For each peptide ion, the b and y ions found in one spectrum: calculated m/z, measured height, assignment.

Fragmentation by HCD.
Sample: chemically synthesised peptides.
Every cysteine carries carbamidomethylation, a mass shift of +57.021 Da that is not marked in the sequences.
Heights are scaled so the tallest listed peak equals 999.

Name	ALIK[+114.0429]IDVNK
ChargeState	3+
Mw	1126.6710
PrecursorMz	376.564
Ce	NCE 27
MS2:
	147.1128(240) y1
	185.1284(589) b2
	261.1557(430) y2
	270.6788(70) b4++
	298.2125(60) b3
	360.2242(360) y3
	415.7402(300) y6++
	472.2822(549) y7++
	475.2511(739) y4
	540.3504(70) b4
	588.3351(999) y5
	830.4730(380) y6

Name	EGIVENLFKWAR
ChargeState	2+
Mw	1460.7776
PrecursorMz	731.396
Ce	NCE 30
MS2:
	175.1190(150) y1
	187.0713(230) b2
	246.1561(130) y2
	300.1554(470) b3
	399.2238(100) b4
	432.2354(290) y3
	467.7665(70) y7++
	528.2664(110) b5
	581.8220(190) y9++
	934.5258(649) y7
	1030.5568(60) b9
	1063.5684(999) y8
	1162.6367(509) y9

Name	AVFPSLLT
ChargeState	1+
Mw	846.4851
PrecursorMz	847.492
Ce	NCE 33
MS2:
	171.1128(220) b2
	233.1496(90) y2
	318.1812(270) b3
	415.2340(120) b4
	530.3184(999) y5
	615.3501(170) b6
	677.3868(330) y6
	728.4341(80) b7

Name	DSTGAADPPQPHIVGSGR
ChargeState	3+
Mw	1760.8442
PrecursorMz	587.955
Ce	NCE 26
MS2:
	203.0663(10) b2
	361.1354(10) b4
	411.7327(20) y8++
	432.1725(40) b5
	475.2623(10) y5
	503.2096(20) b6
	524.2883(30) y10++
	572.8147(999) y11++
	618.2366(20) b7
	630.3282(80) y12++
	665.8467(90) y13++
	701.3653(50) y14++
	729.8760(100) y15++
	780.3999(20) y16++
	822.4581(40) y8
	1047.5695(10) y10

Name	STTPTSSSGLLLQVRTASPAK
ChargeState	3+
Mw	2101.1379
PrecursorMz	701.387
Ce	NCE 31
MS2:
	147.1128(130) y1
	189.0870(80) b2
	315.2027(170) y3
	387.1874(30) b4
	402.2347(60) y4
	479.2774(30) y9++
	535.8195(40) y10++
	574.3195(10) y6
	592.3615(60) y11++
	648.9036(30) y12++
	677.4142(170) y13++
	720.9303(200) y14++
	730.4206(70) y7
	764.4463(260) y15++
	807.9623(579) y16++
	829.4890(50) y8
	858.4861(380) y17++
	907.0125(999) y18++
	957.5476(210) y9
	1070.6317(100) y10
	1183.7157(60) y11
	1353.8213(10) y13

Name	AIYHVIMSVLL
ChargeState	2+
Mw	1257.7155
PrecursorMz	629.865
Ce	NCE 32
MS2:
	132.1019(317) y1
	185.1284(47) b2
	245.1860(905) y2
	458.2415(47) b8++
	485.2507(388) b4
	584.3191(999) b5
	697.4032(787) b6
	828.4437(646) b7
	915.4757(611) b8
	1014.5441(306) b9
	1127.6282(71) b10

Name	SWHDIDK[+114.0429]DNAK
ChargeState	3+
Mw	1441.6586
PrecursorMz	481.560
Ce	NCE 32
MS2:
	147.1128(430) y1
	218.1499(320) y2
	263.6059(100) b4++
	274.1186(380) b2
	332.1928(460) y3
	345.1825(40) y5++
	377.6614(30) b6++
	402.6960(40) y6++
	411.1775(400) b3
	447.2198(999) y4
	459.2380(30) y7++
	498.7303(50) b7++
	526.2045(959) b4
	556.2438(40) b8++
	585.2809(639) y9++
	613.2653(30) b9++
	639.2885(280) b5
	678.3206(50) y10++
	689.3577(220) y5
	754.3155(310) b6
	804.3846(260) y6
	917.4687(80) y7
	1032.4956(160) y8

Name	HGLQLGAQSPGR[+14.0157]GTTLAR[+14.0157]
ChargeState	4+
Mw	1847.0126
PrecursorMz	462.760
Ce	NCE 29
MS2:
	189.1346(90) y1
	195.0876(60) b2
	218.6188(100) b4++
	260.1717(10) y2
	275.1608(100) b5++
	303.6715(150) b6++
	308.1717(110) b3
	319.5261(110) y9+++
	339.1901(60) b7++
	348.5367(10) y10+++
	373.2558(20) y3
	430.2591(60) y8++
	436.2303(679) b4
	446.7354(40) b9++
	478.7854(999) y9++
	522.3015(959) y10++
	549.3143(120) b5
	586.3307(769) y11++
	606.3358(440) b6
	621.8493(350) y12++
	632.3726(50) y6
	650.3600(509) y13++
	677.3729(150) b7
	706.9020(60) y14++
	805.4315(50) b8
	892.4636(20) b9

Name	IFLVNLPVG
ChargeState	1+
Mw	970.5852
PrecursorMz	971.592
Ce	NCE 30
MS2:
	175.1077(40) y2
	261.1598(989) b2
	272.1605(999) y3
	374.2438(919) b3
	385.2445(230) y4
	473.3122(220) b4
	587.3552(729) b5
	700.4392(500) b6
	797.4920(20) b7

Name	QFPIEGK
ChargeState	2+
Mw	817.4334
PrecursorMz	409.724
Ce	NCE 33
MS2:
	147.1128(236) y1
	204.1343(601) y2
	272.1605(849) y5++
	276.1343(43) b2
	333.1768(612) y3
	373.1870(43) b3
	446.2609(376) y4
	543.3137(999) y5
	690.3821(32) y6

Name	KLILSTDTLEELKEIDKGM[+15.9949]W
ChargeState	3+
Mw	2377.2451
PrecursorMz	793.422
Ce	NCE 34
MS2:
	205.0972(400) y1
	242.1863(999) b2
	352.1326(400) y2
	355.2704(999) b3
	409.1540(133) y3
	436.7580(133) b8++
	468.3544(533) b4
	511.7524(133) y8++
	537.2490(533) y4
	555.3865(133) b5
	568.2944(133) y9++
	652.2759(533) y5
	765.3600(333) y6
	771.4611(200) b7
	804.4029(67) y13++
	872.5088(266) b8
	894.4026(466) y7
	955.9562(133) y16++
	985.5928(266) b9
	1012.4983(133) y17++
	1022.4976(400) y8
	1114.6354(133) b10
	1125.5823(133) y19++
	1135.5817(133) y9
	1243.6780(133) b11
	1264.6241(133) y10
	1356.7621(67) b12

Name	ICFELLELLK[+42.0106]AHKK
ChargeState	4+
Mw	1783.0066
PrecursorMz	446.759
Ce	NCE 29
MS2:
	147.1128(210) y1
	274.1220(539) b2
	275.2078(180) y2
	327.2083(230) y5++
	383.7503(480) y6++
	412.2667(200) y3
	421.1904(230) b3
	440.2924(769) y7++
	483.3038(390) y4
	504.8137(999) y8++
	550.2330(869) b4
	561.3557(380) y9++
	653.4093(539) y5
	663.3171(350) b5
	766.4934(400) y6
	879.5775(60) y7

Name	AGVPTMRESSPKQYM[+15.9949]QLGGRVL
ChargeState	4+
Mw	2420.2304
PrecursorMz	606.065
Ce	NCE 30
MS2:
	129.0659(24) b2
	132.1019(35) y1
	228.1343(82) b3
	444.2929(24) y4
	501.3144(388) y5
	590.8108(12) y10++
	614.3984(94) y6
	666.0083(12) y17+++
	678.9960(12) b19+++
	699.6909(71) y18+++
	703.3846(47) y12++
	732.0417(999) y19+++
	742.4570(71) y7
	765.0646(35) y20+++
	784.0717(59) y21+++
	840.3976(12) b15++
	889.4924(24) y8
	904.4269(12) b16++
	1052.5558(24) y9

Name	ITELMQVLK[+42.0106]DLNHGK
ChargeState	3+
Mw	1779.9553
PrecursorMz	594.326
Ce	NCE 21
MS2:
	215.1390(180) b2
	344.1816(40) b3
	427.2299(10) y7++
	457.2657(20) b4
	483.7720(20) y8++
	533.3062(20) y9++
	597.3355(60) y10++
	662.8557(170) y11++
	663.8705(10) b11++
	683.3471(20) y6
	719.3978(220) y12++
	783.9191(999) y13++
	815.4332(10) b7
	834.4429(739) y14++
	853.4526(30) y7
	966.5367(30) y8